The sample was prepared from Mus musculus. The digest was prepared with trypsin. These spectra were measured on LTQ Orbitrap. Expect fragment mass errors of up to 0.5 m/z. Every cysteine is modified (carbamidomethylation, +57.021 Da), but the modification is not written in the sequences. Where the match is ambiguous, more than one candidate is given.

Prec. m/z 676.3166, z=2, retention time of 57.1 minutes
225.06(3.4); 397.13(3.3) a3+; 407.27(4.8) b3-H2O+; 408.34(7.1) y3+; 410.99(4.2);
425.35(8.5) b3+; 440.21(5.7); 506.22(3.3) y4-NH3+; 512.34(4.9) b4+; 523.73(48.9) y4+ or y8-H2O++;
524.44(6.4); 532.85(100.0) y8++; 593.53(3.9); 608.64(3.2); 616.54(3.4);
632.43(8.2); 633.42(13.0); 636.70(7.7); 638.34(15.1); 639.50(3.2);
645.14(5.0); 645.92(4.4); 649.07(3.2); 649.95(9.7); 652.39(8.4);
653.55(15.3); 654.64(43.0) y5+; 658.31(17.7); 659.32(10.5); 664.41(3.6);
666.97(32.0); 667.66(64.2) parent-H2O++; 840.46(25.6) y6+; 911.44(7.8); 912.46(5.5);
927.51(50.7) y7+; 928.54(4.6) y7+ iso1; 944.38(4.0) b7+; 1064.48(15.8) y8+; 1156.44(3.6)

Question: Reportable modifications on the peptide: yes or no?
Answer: Yes, a heavy SILAC label on R10.

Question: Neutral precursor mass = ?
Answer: Evaluating 2 × (m/z − 1.00728) gives 1350.619 Da.

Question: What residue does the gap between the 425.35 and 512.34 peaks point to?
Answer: The two peaks differ by 86.99; this matches serine (S), residue mass 87.03.

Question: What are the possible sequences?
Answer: TWHSWMDNIR(+6)
Chance of being right: 0.99